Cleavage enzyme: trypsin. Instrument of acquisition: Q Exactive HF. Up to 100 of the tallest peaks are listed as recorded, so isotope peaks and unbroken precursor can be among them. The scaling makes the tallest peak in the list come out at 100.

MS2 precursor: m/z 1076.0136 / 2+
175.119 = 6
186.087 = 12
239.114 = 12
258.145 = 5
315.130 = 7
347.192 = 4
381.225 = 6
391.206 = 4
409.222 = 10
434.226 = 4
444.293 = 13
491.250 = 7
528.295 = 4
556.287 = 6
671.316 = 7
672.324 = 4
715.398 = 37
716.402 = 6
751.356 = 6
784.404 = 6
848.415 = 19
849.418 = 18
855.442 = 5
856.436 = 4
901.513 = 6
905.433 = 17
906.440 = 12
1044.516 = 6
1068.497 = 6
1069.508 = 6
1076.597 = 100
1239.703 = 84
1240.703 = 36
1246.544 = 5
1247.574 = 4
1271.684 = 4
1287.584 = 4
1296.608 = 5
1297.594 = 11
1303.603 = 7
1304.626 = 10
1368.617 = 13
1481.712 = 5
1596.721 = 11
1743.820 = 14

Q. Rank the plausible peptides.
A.
* GITHFDLANNYGPPYGSAEK (prob. 99%)

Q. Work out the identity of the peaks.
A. y8 (848.42) | y8 isotope (849.42) | y9 (905.43) | y9 isotope (906.44) | b4 (409.22) | y5 (491.25) | b6 (671.32) | b12 (1303.60) | b5 (556.29) | a4 (381.23) | y7 (751.36) | y10 (1068.50) | b7 (784.40) | y10 isotope (1069.51) | b8 (855.44) | y2-H2O (258.15) | y12 (1296.61) | b4-H2O (391.21) | a5 (528.30) | y3 (347.19) | y4 (434.23) | b6 isotope (672.32)

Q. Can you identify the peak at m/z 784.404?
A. m/z 784.404 = b7; the first 7 residues (GITHFDL), charge 1+.

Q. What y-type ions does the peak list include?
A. y3, y4, y5, y7, y8, y9, y10 and y12.

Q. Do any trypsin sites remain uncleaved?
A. Zero.